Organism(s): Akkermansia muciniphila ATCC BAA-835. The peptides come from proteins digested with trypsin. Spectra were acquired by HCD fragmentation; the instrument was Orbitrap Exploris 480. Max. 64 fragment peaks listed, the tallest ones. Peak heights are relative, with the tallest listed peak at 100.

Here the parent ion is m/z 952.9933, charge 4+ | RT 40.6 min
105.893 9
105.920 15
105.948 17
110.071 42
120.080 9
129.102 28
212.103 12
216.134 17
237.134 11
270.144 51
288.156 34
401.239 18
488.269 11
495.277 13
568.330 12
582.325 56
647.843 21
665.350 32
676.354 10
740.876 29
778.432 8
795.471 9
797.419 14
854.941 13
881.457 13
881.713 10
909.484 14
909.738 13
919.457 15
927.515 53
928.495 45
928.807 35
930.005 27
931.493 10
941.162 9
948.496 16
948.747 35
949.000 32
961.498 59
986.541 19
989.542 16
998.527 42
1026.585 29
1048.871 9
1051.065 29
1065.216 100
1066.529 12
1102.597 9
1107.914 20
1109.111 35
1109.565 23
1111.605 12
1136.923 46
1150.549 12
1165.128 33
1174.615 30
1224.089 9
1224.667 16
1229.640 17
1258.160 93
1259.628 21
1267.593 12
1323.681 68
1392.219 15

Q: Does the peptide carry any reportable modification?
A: The answer is no.

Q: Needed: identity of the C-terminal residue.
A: Arginine (R)

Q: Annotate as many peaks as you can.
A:
989.542 → y8
495.277 → y8 2+
930.005 → y16 2+
986.541 → y17 2+
1051.065 → y18 2+
1165.128 → y20 2+
1229.640 → y21 2+
1258.160 → y22 2+
1323.681 → y23 2+
1392.219 → y24 2+
961.498 → y25 3+
1065.216 → y28 3+
909.484 → y32 4+
288.156 → b3
401.239 → b4
488.269 → b5
927.515 → b9
1026.585 → b10
582.325 → b11 2+
647.843 → b12 2+
676.354 → b13 2+
740.876 → b14 2+
797.419 → b15 2+
854.941 → b16 2+
919.457 → b17 2+
1107.914 → b30 3+
1136.923 → b31 3+
1174.615 → b32 3+
270.144 → b3-H2O
795.471 → b8-NH3
948.496 → parent-H2O 4+
948.747 → parent-NH3 4+
216.134 → SK internal
237.134 → VH internal
110.071 → immonium H
120.080 → immonium F
909.738 → y32 4+ 13C
949.000 → parent-NH3 4+ 13C

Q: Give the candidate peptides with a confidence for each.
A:
#1 SSILSKPVDVHMGELDELSSSRPLEIPEQFSIIR, highly likely, 90%